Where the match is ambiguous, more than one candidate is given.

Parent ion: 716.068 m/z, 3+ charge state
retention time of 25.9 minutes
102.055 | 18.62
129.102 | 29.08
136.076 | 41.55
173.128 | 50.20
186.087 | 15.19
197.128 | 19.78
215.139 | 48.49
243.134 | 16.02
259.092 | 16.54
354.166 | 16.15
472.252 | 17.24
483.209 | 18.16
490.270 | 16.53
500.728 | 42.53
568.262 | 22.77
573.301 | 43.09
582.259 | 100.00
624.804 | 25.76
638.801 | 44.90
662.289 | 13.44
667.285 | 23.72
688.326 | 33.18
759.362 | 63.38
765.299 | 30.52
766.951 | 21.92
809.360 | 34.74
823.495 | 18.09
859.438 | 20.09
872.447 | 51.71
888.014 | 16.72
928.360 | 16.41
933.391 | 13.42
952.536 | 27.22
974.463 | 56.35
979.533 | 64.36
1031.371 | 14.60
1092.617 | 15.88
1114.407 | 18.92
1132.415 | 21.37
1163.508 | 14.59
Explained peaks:
979.533  y(8)
490.270  y(8)^2
1092.617  y(9)
766.951  y(13)^2
823.495  y(14)^2
888.014  y(15)^2
952.536  y(16)^2
243.134  b(2)
129.102  y(1)-H2O
354.166  b(3)-H2O
483.209  b(4)-H2O
102.055  a(1)
215.139  a(2)
Call: ELEELVNVKIPENLHNKK
Probability correct: 90%
Monoisotopic mass: 2145.1794 Da | Matched intensity: 27% | Backbone bonds with an ion: 6 of 17 | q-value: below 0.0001 | Species: Akkermansia muciniphila
Likely interfering peptide: RFNEDCYCTIGQVGNTQHMNEMSGK (4+, m/z 716.31): b(5) 662.289, b(6) 765.299, b(7) 928.360, y(8) 933.391, b(8) 1031.371, b(9) 1132.415

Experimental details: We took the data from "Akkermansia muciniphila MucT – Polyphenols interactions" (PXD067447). The sample derives from Akkermansia muciniphila ATCC BAA-835. The sample: strain: MucT (ATCC BAA-835); material: cells; medium: basal medium; treatment: vehicle control; time: 21 h. enzyme=trypsin. Instrument = Orbitrap Exploris 480; fragmentation = HCD.